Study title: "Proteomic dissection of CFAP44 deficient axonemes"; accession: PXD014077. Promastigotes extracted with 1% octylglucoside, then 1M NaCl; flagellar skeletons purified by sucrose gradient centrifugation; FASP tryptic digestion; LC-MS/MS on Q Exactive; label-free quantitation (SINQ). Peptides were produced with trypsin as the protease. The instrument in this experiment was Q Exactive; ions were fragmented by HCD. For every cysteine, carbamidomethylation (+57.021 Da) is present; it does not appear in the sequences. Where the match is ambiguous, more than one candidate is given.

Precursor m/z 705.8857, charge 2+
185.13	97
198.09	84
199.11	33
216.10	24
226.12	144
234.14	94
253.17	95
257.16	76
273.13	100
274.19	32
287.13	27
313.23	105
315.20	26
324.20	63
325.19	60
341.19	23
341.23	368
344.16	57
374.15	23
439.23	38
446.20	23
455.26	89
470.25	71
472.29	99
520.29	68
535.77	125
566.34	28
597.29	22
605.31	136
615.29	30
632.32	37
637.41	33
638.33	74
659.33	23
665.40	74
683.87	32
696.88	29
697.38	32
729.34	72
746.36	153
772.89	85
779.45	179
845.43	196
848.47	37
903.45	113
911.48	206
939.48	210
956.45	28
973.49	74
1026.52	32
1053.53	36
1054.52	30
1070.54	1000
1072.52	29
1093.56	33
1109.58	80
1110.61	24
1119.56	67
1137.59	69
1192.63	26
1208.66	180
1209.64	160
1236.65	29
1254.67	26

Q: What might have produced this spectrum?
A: ALRPQVNCPTVR
Probability: 99%

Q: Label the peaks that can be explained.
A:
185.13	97 b2+
198.09	84 ?
199.11	33 internal-PT
216.10	24 ?
226.12	144 internal-PQ
234.14	94 ?
253.17	95 ?
257.16	76 y2-NH3+
273.13	100 ?
274.19	32 y2+
287.13	27 ?
313.23	105 a3+
315.20	26 ?
324.20	63 b3-NH3+
325.19	60 internal-PQV
341.19	23 ?
341.23	368 b3+
344.16	57 ?
374.15	23 internal-VNC
439.23	38 internal-PQVN
446.20	23 ?
455.26	89 y4-NH3+
470.25	71 b8++
472.29	99 y4+
520.29	68 ?
535.77	125 y9++
566.34	28 b5+
597.29	22 ?
605.31	136 y10-NH3++
615.29	30 y5-NH3+
632.32	37 y5+
637.41	33 a6+
638.33	74 ?
659.33	23 ?
665.40	74 b6+
683.87	32 ?
696.88	29 parent-H2O++
697.38	32 parent-NH3++
729.34	72 y6-NH3+
746.36	153 y6+
772.89	85 ?
779.45	179 b7+
845.43	196 y7+
848.47	37 ?
903.45	113 ?
911.48	206 a8+
939.48	210 b8+
956.45	28 y8-NH3+
973.49	74 y8+
1026.52	32 ?
1053.53	36 y9-NH3+
1054.52	30 ?
1070.54	1000 y9+
1072.52	29 ?
1093.56	33 ?
1109.58	80 a10+
1110.61	24 ?
1119.56	67 b10-H2O+
1137.59	69 b10+
1192.63	26 ?
1208.66	180 ?
1209.64	160 ?
1236.65	29 b11+
1254.67	26 ?

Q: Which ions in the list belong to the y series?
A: y2, y4, y5, y6, y7, y8 and y9.